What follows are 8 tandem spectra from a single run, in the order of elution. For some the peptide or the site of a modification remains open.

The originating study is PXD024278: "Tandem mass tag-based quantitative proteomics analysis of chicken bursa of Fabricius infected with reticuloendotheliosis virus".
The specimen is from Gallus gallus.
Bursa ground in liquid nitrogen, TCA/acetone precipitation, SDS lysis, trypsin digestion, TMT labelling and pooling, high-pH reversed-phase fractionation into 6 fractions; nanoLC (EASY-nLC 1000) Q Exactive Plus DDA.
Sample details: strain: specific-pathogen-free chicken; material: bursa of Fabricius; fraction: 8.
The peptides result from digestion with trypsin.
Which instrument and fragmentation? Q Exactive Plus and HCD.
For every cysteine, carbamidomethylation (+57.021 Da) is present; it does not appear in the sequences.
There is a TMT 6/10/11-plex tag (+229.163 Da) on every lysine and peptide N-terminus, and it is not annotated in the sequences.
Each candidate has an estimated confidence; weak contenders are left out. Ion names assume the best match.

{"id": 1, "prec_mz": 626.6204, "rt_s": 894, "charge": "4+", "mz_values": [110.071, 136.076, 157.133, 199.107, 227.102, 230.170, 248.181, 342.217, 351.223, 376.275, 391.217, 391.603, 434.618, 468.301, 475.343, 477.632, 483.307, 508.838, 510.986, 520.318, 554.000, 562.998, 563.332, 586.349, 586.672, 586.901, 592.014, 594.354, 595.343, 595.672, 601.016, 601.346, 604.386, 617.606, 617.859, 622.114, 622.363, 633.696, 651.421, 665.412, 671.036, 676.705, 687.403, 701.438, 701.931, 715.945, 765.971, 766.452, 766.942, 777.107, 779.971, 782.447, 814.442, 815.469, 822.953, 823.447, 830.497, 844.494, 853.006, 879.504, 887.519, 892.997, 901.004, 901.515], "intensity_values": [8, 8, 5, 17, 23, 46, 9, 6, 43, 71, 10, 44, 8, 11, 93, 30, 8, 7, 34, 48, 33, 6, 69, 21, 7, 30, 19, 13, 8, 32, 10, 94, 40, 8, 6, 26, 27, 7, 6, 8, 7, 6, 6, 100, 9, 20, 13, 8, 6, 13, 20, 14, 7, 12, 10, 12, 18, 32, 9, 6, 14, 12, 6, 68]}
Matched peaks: [(376.275, "y1+ +K"), (475.343, "y2+ +V"), (604.386, "y3+ +E"), (701.438, "y4+ +P"), (351.223, "y4++"), (586.901, "b4++"), (391.603, "b4+++"), (651.421, "b5++ +E"), (434.618, "b5+++"), (715.945, "b6++ +E"), (477.632, "b6+++"), (779.971, "b7++ +Q"), (520.318, "b7+++"), (844.494, "b8++ +E"), (563.332, "b8+++"), (901.515, "b9++ +N"), (601.346, "b9+++"), (633.696, "b10+++ +P"), (676.705, "b11+++ +E"), (342.217, "y4-H2O++"), (892.997, "b9-NH3++"), (622.114, "prec-NH3++++"), (199.107, "int PE-CO"), (227.102, "int PE"), (230.170, "whole tag"), (622.363, "prec-NH3++++ 13C")]
ID: LKKDEEQENPEVK selected as M+1 99%
Molecular formula: C99[13C]16H192N22[15N]4O34
Share of listed intensity explained: 69%
Precursor neutral mass: 2502.452 Da (M+1 peak)
Order taken from the database: L1-D4

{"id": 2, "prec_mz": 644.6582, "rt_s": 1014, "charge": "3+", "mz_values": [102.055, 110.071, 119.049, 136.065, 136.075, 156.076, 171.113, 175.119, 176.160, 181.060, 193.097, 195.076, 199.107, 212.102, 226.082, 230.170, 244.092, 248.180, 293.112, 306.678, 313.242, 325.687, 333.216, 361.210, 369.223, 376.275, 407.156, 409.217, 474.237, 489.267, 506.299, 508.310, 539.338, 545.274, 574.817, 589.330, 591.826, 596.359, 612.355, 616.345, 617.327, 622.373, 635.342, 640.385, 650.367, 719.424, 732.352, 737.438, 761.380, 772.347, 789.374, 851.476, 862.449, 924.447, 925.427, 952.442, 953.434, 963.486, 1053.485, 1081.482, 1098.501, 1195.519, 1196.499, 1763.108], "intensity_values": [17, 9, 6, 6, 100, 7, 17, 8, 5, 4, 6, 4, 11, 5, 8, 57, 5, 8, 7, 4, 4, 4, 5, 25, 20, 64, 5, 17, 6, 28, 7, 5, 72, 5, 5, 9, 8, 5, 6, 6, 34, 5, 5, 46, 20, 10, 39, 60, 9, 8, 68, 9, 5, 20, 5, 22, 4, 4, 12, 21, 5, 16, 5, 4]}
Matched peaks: [(376.275, "y1+ +K"), (539.338, "y2+ +Y"), (640.385, "y3+ +T"), (737.438, "y4+ +P"), (369.223, "y4++"), (851.476, "y5+ +N"), (361.210, "b1+ +M"), (489.267, "b2+ +Q"), (617.327, "b3+ +Q"), (732.352, "b4+ +N[Deamidated]"), (789.374, "b5+ +G"), (952.442, "b6+ +Y"), (1081.482, "b7+ +E"), (1195.519, "b8+ +N"), (622.373, "y3-H2O+"), (719.424, "y4-H2O+"), (772.347, "b5-NH3+"), (333.216, "a1+"), (589.330, "a3+"), (761.380, "a5+"), (924.447, "a6+"), (1053.485, "a7+"), (171.113, "int PT-CO"), (199.107, "int PT"), (212.102, "int NP"), (244.092, "int QN[Deamidated]"), (293.112, "int YE"), (407.156, "int YEN"), (102.055, "imm E"), (136.075, "imm Y"), (230.170, "whole tag")]
ID: MQQN[Deamidated]GYENPTYK 99%
Molecular formula: C79[13C]8H132N18[15N]2O27S
Mass error: +1.4 ppm
Share of listed intensity explained: 80%
Precursor neutral mass: 1930.953 Da
Order taken from the database: none

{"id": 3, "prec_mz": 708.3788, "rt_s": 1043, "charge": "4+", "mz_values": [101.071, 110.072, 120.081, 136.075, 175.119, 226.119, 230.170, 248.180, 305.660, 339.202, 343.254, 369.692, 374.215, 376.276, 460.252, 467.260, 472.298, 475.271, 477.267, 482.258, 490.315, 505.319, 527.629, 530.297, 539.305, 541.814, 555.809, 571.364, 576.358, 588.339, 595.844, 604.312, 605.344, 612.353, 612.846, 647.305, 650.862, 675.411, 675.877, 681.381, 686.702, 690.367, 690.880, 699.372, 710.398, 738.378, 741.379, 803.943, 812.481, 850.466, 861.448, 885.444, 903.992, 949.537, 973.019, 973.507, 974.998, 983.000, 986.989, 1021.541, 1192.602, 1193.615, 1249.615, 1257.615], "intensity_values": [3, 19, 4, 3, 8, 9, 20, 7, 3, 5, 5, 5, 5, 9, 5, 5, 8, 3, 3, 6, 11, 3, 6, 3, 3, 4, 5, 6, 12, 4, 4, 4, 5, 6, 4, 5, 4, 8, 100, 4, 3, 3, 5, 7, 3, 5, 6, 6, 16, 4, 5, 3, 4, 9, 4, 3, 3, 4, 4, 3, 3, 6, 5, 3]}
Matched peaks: [(175.119, "y1+ +R"), (374.215, "y3+ +QA"), (647.305, "y6+ +TGD"), (1249.615, "y12+"), (803.943, "y13++ +K"), (903.992, "y15++ +SL"), (482.258, "b2+ +HD"), (305.660, "b3++ +Q"), (738.378, "b4+ +Q"), (369.692, "b4++"), (885.444, "b5+ +F"), (690.367, "b14+++"), (101.071, "imm Q"), (110.072, "imm H"), (120.081, "imm F"), (230.170, "whole tag")]
ID: HDQQFHSLKPTSGFITGDQAR selected as M+2 99%
Molecular formula: C119[13C]8H196N34[15N]2O37
Share of listed intensity explained: 23%
Precursor neutral mass: 2829.486 Da (M+2 peak)
Order taken from the database: H1-D2, S7-L8, P10-F14, T16-D18, Q19-A20

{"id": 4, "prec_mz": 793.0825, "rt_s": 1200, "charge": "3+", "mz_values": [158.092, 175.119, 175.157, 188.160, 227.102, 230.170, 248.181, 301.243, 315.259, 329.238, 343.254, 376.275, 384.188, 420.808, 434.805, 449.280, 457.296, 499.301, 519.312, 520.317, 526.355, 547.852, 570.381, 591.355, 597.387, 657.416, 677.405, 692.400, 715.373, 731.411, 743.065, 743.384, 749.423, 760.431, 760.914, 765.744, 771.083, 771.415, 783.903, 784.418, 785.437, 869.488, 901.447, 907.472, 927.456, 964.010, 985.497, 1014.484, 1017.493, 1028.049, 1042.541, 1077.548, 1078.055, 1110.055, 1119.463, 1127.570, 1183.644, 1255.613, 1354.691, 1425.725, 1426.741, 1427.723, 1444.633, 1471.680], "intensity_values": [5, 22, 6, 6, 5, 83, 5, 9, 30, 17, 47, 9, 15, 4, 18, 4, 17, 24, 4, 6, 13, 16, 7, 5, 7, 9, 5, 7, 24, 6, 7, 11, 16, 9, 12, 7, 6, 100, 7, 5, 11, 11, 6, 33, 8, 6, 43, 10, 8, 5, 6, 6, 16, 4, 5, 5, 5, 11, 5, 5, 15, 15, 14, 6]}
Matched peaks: [(175.119, "y1+ +R"), (1017.493, "y15++"), (343.254, "b1+ +L"), (434.805, "b4++ +PAK"), (547.852, "b6++ +PE"), (597.387, "b7++ +V"), (677.405, "b8++ +C"), (785.437, "b10++ +TD"), (907.472, "b12++ +ED"), (964.010, "b13++ +I"), (1028.049, "b14++ +Q"), (158.092, "y1-NH3+"), (499.301, "y4-CH4SO+"), (1444.633, "y12-CH4SO+"), (985.497, "y15-CH4SO++"), (315.259, "a1+"), (771.415, "prec-CH4SO+++"), (526.355, "int PAK"), (230.170, "whole tag")]
ID: LPAKPEVCTDEDIQM[Oxidation]R selected as M+1 99%
Molecular formula: C95[13C]8H172N24[15N]2O33S2
Share of listed intensity explained: 56%
Precursor neutral mass: 2376.226 Da (M+1 peak)
Order taken from the database: P2-K4, P5-E6, T9-D10, E11-D12

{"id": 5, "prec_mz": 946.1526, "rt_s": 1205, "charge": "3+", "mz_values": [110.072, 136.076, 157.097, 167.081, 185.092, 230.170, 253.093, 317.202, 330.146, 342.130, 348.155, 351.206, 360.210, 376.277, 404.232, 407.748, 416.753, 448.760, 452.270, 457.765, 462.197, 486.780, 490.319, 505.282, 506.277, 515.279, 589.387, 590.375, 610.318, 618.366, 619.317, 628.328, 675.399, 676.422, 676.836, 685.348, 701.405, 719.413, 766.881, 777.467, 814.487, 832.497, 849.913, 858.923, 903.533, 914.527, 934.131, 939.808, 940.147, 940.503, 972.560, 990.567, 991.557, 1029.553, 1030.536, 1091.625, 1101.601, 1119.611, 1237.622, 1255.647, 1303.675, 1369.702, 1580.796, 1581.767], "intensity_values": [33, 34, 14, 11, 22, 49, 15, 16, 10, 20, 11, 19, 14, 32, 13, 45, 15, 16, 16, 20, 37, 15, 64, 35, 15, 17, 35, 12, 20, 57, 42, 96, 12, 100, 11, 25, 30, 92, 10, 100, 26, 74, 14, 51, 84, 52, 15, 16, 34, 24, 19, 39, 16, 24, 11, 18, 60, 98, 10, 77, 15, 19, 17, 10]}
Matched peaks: [(376.277, "y1+ +K"), (490.319, "y2+ +N"), (589.387, "y3+ +V"), (676.422, "y4+ +S"), (777.467, "y5+ +T"), (914.527, "y6+ +H"), (457.765, "y6++"), (1029.553, "y7+ +D"), (515.279, "y7++"), (1255.647, "y9+ +PE"), (628.328, "y9++"), (1369.702, "y10+ +N"), (685.348, "y10++"), (766.881, "y11++ +Y"), (858.923, "y13++ +PS"), (317.202, "b1+ +S"), (404.232, "b2+ +S"), (505.282, "b3+ +T"), (618.366, "b4+ +I"), (719.413, "b5+ +T"), (832.497, "b6+ +L"), (903.533, "b7+ +A"), (990.567, "b8+ +S"), (1119.611, "b9+ +E"), (1580.796, "b13+"), (448.760, "y6-H2O++"), (506.277, "y7-H2O++"), (619.317, "y9-H2O++"), (676.836, "y10-NH3++"), (849.913, "y13-H2O++"), (701.405, "b5-H2O+"), (814.487, "b6-H2O+"), (972.560, "b8-H2O+"), (1101.601, "b9-H2O+"), (590.375, "a4+"), (939.808, "prec-H2O+++"), (940.147, "prec-NH3+++"), (157.097, "int PS-CO"), (167.081, "int PS-H2O"), (185.092, "int PS"), (253.093, "int DH"), (330.146, "int PSY-H2O"), (342.130, "int PED"), (348.155, "int PSY"), (462.197, "int PSYN"), (110.072, "imm H"), (136.076, "imm Y"), (230.170, "whole tag")]
ID: SSTITLASEPSYNPEDHTSVNK selected as M+1 99%
Molecular formula: C116[13C]8H197N29[15N]2O44
Share of listed intensity explained: 87%
Precursor neutral mass: 2835.436 Da (M+1 peak)
Order taken from the database: P10-S11, P14-E15

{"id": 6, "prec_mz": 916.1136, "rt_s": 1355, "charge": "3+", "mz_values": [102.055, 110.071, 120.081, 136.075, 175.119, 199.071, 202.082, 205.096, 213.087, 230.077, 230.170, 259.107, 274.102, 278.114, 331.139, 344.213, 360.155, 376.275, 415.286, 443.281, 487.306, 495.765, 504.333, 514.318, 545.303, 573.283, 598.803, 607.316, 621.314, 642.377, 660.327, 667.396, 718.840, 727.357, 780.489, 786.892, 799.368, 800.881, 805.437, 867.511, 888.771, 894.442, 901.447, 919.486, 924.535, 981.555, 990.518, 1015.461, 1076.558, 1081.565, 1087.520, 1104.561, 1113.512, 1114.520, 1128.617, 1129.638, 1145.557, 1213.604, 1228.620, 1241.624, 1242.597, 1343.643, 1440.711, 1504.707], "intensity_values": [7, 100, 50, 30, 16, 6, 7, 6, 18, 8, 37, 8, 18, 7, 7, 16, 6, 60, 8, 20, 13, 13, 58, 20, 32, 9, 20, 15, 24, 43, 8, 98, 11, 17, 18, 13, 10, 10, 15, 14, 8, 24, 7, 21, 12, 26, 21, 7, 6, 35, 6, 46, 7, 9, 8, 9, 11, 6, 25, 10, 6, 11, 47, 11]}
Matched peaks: [(175.119, "y1+ +R"), (545.303, "y4+ +QLE"), (660.327, "y5+ +D"), (1145.557, "y9+"), (573.283, "y9++"), (1504.707, "y12+ +PDF"), (344.213, "b1+ +N"), (443.281, "b2+ +V"), (514.318, "b3+ +A"), (642.377, "b4+ +Q"), (805.437, "b5+ +Y"), (919.486, "b6+ +N"), (990.518, "b7+ +A"), (1104.561, "b8+ +N"), (1241.624, "b9+ +H"), (621.314, "b9++"), (727.357, "b11++ +PD"), (800.881, "b12++ +F"), (1081.565, "y9-CH4SO+"), (1440.711, "y12-CH4SO+"), (718.840, "b11-NH3++"), (415.286, "a2+"), (894.442, "prec-CH4SO+++"), (213.087, "int PD"), (278.114, "int YN"), (360.155, "int PDF"), (102.055, "imm E"), (110.071, "imm H"), (120.081, "imm F"), (136.075, "imm Y"), (230.170, "whole tag")]
ID: NVAQYNANHPDFPM[Oxidation]QIDQLER selected as M+1 95%
Molecular formula: C116[13C]4H182N33[15N]O38S
Share of listed intensity explained: 57%
Precursor neutral mass: 2745.319 Da (M+1 peak)
Order taken from the database: P10-D11, P13-I16, Q18-E20

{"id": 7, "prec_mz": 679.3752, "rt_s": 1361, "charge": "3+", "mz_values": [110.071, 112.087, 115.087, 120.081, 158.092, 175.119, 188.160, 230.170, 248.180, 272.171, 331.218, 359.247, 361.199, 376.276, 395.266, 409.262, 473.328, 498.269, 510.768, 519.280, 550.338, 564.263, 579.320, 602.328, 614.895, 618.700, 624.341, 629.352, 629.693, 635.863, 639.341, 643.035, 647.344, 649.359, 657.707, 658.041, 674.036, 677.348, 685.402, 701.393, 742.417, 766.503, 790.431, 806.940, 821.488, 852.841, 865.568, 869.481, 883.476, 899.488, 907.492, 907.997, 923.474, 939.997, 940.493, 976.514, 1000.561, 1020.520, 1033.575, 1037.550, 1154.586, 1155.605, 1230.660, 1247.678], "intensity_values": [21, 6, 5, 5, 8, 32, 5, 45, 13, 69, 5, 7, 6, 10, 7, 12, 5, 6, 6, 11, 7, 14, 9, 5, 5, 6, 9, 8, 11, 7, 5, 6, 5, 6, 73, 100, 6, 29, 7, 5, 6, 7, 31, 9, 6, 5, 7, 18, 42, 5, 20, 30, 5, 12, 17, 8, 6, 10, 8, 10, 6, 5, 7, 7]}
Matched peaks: [(175.119, "y1+ +R"), (602.328, "y5+"), (701.393, "y6+ +V"), (409.262, "b3++ +EKT"), (158.092, "y1-NH3+"), (331.218, "a1+"), (657.707, "prec-CH4SO+++"), (112.087, "imm R-NH3"), (230.170, "whole tag"), (658.041, "prec-CH4SO+++ 13C")]
ID: EKTPM[Oxidation]CLVNELAR selected as M+1 75%
Precursor neutral mass: 2035.104 Da (M+1 peak)

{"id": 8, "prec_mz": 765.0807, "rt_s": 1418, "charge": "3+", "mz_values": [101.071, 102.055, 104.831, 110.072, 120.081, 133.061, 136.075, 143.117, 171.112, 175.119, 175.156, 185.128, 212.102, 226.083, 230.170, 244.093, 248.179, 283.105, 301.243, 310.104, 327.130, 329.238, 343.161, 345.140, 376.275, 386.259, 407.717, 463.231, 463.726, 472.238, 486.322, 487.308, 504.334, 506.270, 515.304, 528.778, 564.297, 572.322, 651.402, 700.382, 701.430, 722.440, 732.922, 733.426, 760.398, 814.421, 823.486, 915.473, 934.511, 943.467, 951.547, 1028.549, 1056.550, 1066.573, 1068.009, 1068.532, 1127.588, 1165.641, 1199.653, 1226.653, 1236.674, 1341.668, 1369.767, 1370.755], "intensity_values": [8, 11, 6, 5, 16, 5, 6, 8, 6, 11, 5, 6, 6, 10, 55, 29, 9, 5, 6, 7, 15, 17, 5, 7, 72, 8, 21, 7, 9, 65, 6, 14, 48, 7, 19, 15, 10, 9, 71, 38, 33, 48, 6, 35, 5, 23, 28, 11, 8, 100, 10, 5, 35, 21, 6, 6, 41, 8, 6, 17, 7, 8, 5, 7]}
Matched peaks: [(376.275, "y1+ +K"), (504.334, "y2+ +Q"), (651.402, "y3+ +F"), (722.440, "y4+ +A"), (823.486, "y5+ +T"), (951.547, "y6+ +Q"), (1066.573, "y7+ +D"), (1165.641, "y8+ +V"), (1236.674, "y9+ +A"), (329.238, "b1+ +V"), (386.259, "b2+ +G"), (515.304, "b3+ +E"), (572.322, "b4+ +G"), (700.382, "b5+ +Q"), (814.421, "b6+ +N"), (943.467, "b7+ +E"), (1056.550, "b8+ +I"), (1127.588, "b9+ +A"), (1226.653, "b10+ +V"), (486.322, "y2-H2O+"), (934.511, "y6-NH3+"), (301.243, "a1+"), (487.308, "a3+"), (915.473, "a7+"), (1028.549, "a8+"), (143.117, "int AV-CO"), (171.112, "int AV"), (185.128, "int IA"), (226.083, "int NE-H2O"), (244.093, "int NE"), (327.130, "int DQT-H2O"), (343.161, "int VDQ"), (345.140, "int DQT"), (101.071, "imm Q"), (102.055, "imm E"), (120.081, "imm F"), (230.170, "whole tag")]
ID: VGEGQNEIAVDQTAFQK selected as M+1 99%
Molecular formula: C94[13C]8H164N24[15N]2O33
Share of listed intensity explained: 73%
Precursor neutral mass: 2292.220 Da (M+1 peak)
Order taken from the database: none